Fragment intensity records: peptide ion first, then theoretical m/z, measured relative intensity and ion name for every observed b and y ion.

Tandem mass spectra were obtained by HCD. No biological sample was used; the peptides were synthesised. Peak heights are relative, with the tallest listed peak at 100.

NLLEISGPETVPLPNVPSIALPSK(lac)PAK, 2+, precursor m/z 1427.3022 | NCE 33
147.113, 3.58 <y1>
218.150, 3.41 <y2>
228.134, 25.76 <b2>
315.203, 34.55 <y3>
341.218, 37.33 <b3>
470.261, 54.39 <b4>
515.319, 8.53 <y4>
583.345, 10.64 <b5>
602.351, 4.79 <y5>
670.377, 5.50 <b6>
699.404, 100.00 <y6>
727.398, 5.21 <b7>
812.488, 17.14 <y7>
883.525, 23.93 <y8>
953.494, 2.11 <b9>
996.609, 3.47 <y9>
1054.542, 3.69 <b10>
1083.641, 2.90 <y10>
1153.610, 5.18 <b11>
1180.694, 73.63 <y11>
1279.762, 8.11 <y12>
1490.858, 43.24 <y14>
1603.942, 3.37 <y15>
1700.995, 65.38 <y16>
1800.063, 3.42 <y17>

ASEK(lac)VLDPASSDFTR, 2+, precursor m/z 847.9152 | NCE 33
159.076, 1.28 <b2>
175.119, 6.52 <y1>
276.167, 0.90 <y2>
288.119, 1.36 <b3>
423.235, 8.39 <y3>
440.712, 1.05 <y8++>
488.235, 16.59 <b4>
498.225, 0.55 <y9++>
538.262, 1.05 <y4>
587.304, 6.16 <b5>
625.294, 2.20 <y5>
700.388, 0.92 <b6>
712.326, 3.93 <y6>
783.363, 2.61 <y7>
812.397, 0.39 <y14++>
880.416, 100.00 <y8>
995.443, 23.34 <y9>
1108.527, 32.23 <y10>
1207.595, 17.40 <y11>
1407.711, 1.87 <y12>

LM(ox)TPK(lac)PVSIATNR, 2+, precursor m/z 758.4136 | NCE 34
175.119, 51.51 <y1>
261.127, 21.86 <b2>
289.162, 2.11 <y2>
362.174, 13.02 <b3>
390.210, 2.51 <y3>
428.236, 4.35 <b7++>
461.247, 8.04 <y4>
529.304, 4.85 <y9++>
574.331, 3.53 <y5>
577.830, 13.38 <y10++>
628.354, 5.19 <y11++>
661.363, 17.59 <y6>
760.431, 4.37 <y7>
857.484, 100.00 <y8>
1057.600, 9.99 <y9>
1154.653, 61.38 <y10>
1255.700, 26.64 <y11>

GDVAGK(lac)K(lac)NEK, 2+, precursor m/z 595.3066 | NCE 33
147.113, 37.23 <y1>
173.056, 86.67 <b2>
272.124, 64.99 <b3>
276.155, 6.15 <y2>
390.198, 37.65 <y3>
395.719, 7.76 <y5++>
590.314, 62.99 <y4>
600.299, 4.19 <b6>
790.430, 100.00 <y5>
918.489, 19.52 <y7>

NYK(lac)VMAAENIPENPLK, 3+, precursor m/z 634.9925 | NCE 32
147.113, 73.44 <y1>
260.197, 6.33 <y2>
289.153, 1.01 <b4++>
349.198, 35.84 <y6++>
357.250, 17.55 <y3>
390.191, 10.86 <b6++>
471.293, 17.29 <y4>
478.230, 23.62 <b3>
490.231, 2.88 <b8++>
577.298, 22.31 <b4>
600.335, 15.44 <y5>
652.321, 2.60 <b11++>
663.840, 3.65 <y12++>
697.388, 100.00 <y6>
708.339, 11.02 <b5>
779.376, 20.34 <b6>
813.432, 1.02 <y14++>
822.390, 9.55 <b14++>
850.413, 0.97 <b7>
894.964, 2.30 <y15++>
924.515, 10.75 <y8>
1093.498, 5.30 <b9>

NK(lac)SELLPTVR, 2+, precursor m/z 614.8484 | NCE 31
175.119, 16.77 <y1>
274.187, 4.24 <y2>
293.190, 0.52 <y5++>
315.166, 67.97 <b2>
322.666, 0.60 <b5++>
375.235, 2.59 <y3>
402.198, 14.39 <b3>
427.735, 1.79 <b7++>
472.288, 64.99 <y4>
531.241, 6.81 <b4>
557.827, 2.82 <y9++>
585.372, 18.14 <y5>
644.325, 7.76 <b5>
698.456, 22.47 <y6>
757.409, 1.06 <b6>
827.499, 23.44 <y7>
914.531, 100.00 <y8>
1114.647, 0.13 <y9>

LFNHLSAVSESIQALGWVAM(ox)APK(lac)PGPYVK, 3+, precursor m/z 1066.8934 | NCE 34
147.113, 18.41 <y1>
660.372, 100.00 <y6>
713.870, 7.86 <b13++>
749.388, 10.00 <b14++>
882.483, 17.60 <b8>
957.540, 48.68 <y8>
1028.578, 18.15 <y9>
1098.558, 9.05 <b10>
1175.613, 18.74 <y10>
1185.590, 15.59 <b11>
1246.650, 25.78 <y11>
1345.718, 10.07 <y12>
1426.733, 11.12 <b13>
1588.819, 11.01 <y14>

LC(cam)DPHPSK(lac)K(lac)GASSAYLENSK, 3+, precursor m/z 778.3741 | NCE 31
147.113, 37.06 <y1>
234.145, 29.81 <y2>
348.188, 38.01 <y3>
377.193, 5.91 <y6++>
412.711, 0.78 <y7++>
477.230, 53.17 <y4>
499.743, 1.80 <y9++>
590.314, 50.44 <y5>
632.803, 27.61 <b10++>
663.830, 4.85 <y12++>
753.378, 100.00 <y6>
763.888, 6.30 <y13++>
807.345, 7.16 <b7>
824.415, 53.12 <y7>
855.931, 22.94 <y15++>
911.447, 49.63 <y8>
924.460, 11.49 <y16++>
928.946, 4.19 <b16++>
972.987, 87.16 <y17++>
993.467, 9.66 <b17++>
998.479, 77.00 <y9>
1030.500, 31.03 <y18++>
1069.516, 27.15 <y10>
1094.005, 1.55 <b19++>
1126.537, 46.92 <y11>
1207.578, 1.35 <b9>
1264.599, 6.73 <b10>
1326.654, 15.77 <y12>
1526.770, 0.86 <y13>
1613.802, 7.09 <y14>
1710.854, 11.84 <y15>
1856.885, 1.24 <b16>

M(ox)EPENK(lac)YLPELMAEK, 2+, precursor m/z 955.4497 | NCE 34
147.113, 12.31 <y1>
276.155, 7.46 <y2>
277.085, 10.96 <b2>
347.193, 17.02 <y3>
374.138, 1.93 <b3>
478.233, 24.43 <y4>
591.317, 11.60 <y5>
617.224, 3.48 <b5>
660.295, 2.72 <b10++>
720.360, 2.94 <y6>
817.340, 4.29 <b6>
817.411, 100.00 <y13++>
817.412, 100.00 <y7>
882.397, 2.89 <b14++>
930.496, 21.26 <y8>
1093.560, 21.90 <y9>
1293.676, 8.05 <y10>
1407.719, 4.50 <y11>
1536.761, 4.30 <y12>
1633.814, 5.63 <y13>